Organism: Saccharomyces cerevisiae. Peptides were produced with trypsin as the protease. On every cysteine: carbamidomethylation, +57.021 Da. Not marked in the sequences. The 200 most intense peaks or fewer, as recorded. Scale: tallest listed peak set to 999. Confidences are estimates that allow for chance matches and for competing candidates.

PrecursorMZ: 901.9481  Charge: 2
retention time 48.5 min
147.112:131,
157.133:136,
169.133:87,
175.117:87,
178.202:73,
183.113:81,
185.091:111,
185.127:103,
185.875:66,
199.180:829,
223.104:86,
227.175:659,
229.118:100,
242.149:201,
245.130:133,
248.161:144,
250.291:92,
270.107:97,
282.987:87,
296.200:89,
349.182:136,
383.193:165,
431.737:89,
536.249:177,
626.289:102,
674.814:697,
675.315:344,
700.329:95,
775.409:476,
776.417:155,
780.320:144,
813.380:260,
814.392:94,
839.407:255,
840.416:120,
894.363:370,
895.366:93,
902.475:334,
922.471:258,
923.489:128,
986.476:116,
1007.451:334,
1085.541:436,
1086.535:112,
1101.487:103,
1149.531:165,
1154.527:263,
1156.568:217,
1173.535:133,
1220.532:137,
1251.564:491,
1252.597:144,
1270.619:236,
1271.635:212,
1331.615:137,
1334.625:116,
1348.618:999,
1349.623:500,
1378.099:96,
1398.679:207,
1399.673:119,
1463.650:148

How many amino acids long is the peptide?
Its length is 15 residues.

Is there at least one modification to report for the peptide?
Modifications to report: none.

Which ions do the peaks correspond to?
147.112 -> y1, 199.180 -> a2, 227.175 -> b2, 229.118 -> ID internal, 245.130 -> PF internal, 248.161 -> y2, 536.249 -> y4, 626.289 -> y10++, 674.814 -> y11++, 675.315 -> y11++ isotope, 780.320 -> y6, 894.363 -> y7, 895.366 -> y7 isotope, 1007.451 -> y8, 1154.527 -> y9, 1251.564 -> y10, 1348.618 -> y11, 1349.623 -> y11 isotope, 1463.650 -> y12

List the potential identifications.
LLIDPPFLNEDCQTK [90%]

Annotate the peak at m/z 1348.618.
Identity of m/z 1348.618: y11 - the last 11 residues (PPFLNEDCQTK), charge 1+.